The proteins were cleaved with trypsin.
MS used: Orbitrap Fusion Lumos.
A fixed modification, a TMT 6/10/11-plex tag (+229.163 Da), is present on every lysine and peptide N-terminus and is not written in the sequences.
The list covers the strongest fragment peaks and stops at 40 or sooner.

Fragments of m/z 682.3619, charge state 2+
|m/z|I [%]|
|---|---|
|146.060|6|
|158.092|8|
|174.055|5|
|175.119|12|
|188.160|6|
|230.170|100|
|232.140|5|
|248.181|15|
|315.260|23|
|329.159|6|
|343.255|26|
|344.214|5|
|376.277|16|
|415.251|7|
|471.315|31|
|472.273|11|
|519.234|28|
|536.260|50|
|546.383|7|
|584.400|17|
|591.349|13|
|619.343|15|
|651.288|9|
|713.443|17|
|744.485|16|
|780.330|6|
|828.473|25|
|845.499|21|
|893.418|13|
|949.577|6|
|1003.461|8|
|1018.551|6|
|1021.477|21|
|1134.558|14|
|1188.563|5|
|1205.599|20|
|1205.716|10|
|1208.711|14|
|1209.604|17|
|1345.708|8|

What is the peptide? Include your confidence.
IQLEDW(+3.99)NGR (probable)

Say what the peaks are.
230.170 [cleaved tag]; 536.260 [y4]; 471.315 [b2]; 519.234 [y4-NH3]; 343.255 [b1]; 828.473 [b5]; 315.260 [a1]; 1021.477 [y8]; 584.400 [b3]; 713.443 [b4]; 893.418 [y7]; 175.119 [y1]; 651.288 [y5]; 158.092 [y1-NH3]; 1003.461 [y8-H2O]; 780.330 [y6]; 1018.551 [b6]; 329.159 [y3-NH3]; 232.140 [y2]